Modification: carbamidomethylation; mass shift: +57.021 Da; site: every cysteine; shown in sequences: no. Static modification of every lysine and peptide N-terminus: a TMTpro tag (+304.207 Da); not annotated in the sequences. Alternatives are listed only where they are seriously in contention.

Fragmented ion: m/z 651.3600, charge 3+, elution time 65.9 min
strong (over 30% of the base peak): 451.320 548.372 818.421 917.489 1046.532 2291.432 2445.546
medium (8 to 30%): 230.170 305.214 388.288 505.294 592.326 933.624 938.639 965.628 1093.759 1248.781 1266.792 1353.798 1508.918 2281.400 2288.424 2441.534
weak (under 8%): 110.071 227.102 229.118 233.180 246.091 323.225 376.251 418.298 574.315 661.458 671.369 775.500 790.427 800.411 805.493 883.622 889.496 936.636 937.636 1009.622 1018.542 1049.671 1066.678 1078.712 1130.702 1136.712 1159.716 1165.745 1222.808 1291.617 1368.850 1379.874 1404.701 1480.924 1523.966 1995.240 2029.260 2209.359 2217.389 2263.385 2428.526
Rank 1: AESPEVEMNLPK - confident, 99%
Modified residues: only the fixed ones
Formula: C73[13C]14H144N16[15N]4O27S
Mass error: +0.0 ppm
Share of listed intensity explained: 49%
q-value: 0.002
From protein: AHNAK nucleoprotein (Ahnak, A0ABK0LFP9)
Location: 922-933
Taxon: Rattus norvegicus
Residues whose order the peaks leave open: P4-E5
Matched peaks:
227.10: int. PE
229.12: int. EV
246.09: int. MN
305.21: tag ion
376.25: b1
451.32: y1
505.29: b2
548.37: y2
574.32: b3-18
592.33: b3
661.46: y3
671.37: b4-18
775.50: y4
790.43: a5
800.41: b5-18
818.42: b5
889.50: a6
917.49: b6
1018.54: a7
1046.53: b7
1291.62: b9
1404.70: b10

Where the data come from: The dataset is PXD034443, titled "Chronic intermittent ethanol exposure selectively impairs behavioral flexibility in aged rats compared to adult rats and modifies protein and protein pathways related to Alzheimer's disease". Material from Rattus norvegicus was analysed. Recorded for this sample: material: hippocampus; time: young adult (8 weeks old at start); tmt mix: ethanol gavage and water gavage rats; fraction: 18. Protein cleavage by trypsin. These spectra were measured on Q Exactive HF.